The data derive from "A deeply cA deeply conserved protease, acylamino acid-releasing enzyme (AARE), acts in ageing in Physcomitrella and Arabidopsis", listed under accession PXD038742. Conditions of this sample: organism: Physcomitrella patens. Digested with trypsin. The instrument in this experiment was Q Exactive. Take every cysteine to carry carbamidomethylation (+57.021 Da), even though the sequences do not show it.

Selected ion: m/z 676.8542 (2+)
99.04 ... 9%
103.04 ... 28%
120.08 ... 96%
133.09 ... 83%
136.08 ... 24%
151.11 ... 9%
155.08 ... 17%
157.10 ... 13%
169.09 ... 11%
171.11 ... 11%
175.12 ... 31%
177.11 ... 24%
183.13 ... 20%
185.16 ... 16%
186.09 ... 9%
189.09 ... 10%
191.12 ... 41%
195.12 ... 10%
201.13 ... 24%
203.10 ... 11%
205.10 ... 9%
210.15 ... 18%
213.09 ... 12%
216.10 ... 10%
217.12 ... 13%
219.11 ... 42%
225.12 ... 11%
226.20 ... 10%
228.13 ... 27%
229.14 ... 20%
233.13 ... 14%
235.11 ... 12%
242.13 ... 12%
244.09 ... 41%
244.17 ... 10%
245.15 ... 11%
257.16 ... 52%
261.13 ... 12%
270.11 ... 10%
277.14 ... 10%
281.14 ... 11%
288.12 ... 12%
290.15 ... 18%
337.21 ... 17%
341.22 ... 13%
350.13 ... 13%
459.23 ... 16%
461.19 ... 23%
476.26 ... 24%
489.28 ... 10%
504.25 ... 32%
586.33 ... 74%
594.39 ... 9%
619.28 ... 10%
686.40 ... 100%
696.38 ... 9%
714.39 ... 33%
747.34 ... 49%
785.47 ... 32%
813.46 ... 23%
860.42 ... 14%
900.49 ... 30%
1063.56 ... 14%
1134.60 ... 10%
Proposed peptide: AFAYDVPIPGFR
How sure: near certain
Modified residues: none
Precursor error: +1.0 ppm
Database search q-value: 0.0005
Measured neutral mass: 1351.694 Da
Residues the ladder does not order: A1-F2, P7-I8, P9-F11
Labelled peaks:
F immonium	120.08
Y immonium	136.08
y_1	175.12
a_2	191.12
b_2	219.11
b_3	290.15
int. AYD	350.13
y_4-NH3	459.23
y_4	476.26
y_6	686.40
y_7	785.47
y_8	900.49
y_9	1063.56
y_10	1134.60
Looks chimeric with: IGTPAVLEVDAVIGADGANSR, 3+, precursor 675.69. Ions: b_2 171.11, y_5 504.25, y_6 619.28, y_8 747.34, y_9 860.42